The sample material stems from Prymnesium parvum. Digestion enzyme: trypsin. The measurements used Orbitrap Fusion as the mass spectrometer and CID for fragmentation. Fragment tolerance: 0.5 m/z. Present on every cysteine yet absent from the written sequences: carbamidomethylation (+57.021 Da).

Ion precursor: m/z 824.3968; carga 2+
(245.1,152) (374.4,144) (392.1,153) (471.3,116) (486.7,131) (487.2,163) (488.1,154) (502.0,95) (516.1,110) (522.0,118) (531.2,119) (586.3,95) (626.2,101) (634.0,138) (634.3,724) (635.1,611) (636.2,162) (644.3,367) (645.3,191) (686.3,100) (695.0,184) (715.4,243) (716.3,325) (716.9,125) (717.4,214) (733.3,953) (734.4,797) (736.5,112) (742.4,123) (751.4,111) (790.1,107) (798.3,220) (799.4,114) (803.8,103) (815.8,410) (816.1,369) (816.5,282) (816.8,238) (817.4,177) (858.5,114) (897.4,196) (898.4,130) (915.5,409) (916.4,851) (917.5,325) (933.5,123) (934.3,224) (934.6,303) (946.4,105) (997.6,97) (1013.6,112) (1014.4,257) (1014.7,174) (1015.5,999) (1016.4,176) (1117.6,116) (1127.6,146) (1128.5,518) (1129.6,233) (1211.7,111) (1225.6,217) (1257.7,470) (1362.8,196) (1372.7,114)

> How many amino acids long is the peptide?
15 residues long.

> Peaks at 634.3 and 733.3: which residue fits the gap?
The step is 99.0; valine (V) has residue mass 99.1 and matches it.

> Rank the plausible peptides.
* SAKDELATVVLEDEE, probability 99%

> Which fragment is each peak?
392.1	y3
531.2	b5
626.2	b6-H2O
634.3	y5
644.3	b6
645.3	b6 M+1
715.4	b7
733.3	y6
798.3	b8-H2O
799.4	b8-H2O M+1
815.8	precursor-H2O^2+
816.5	b8
897.4	b9-H2O
915.5	b9
933.5	y8
997.6	b10-NH3
1014.4	b10
1117.6	y10
1127.6	b11

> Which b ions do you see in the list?
b5, b6, b7, b8, b9, b10 and b11.

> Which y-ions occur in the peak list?
y3, y5, y6, y8 and y10.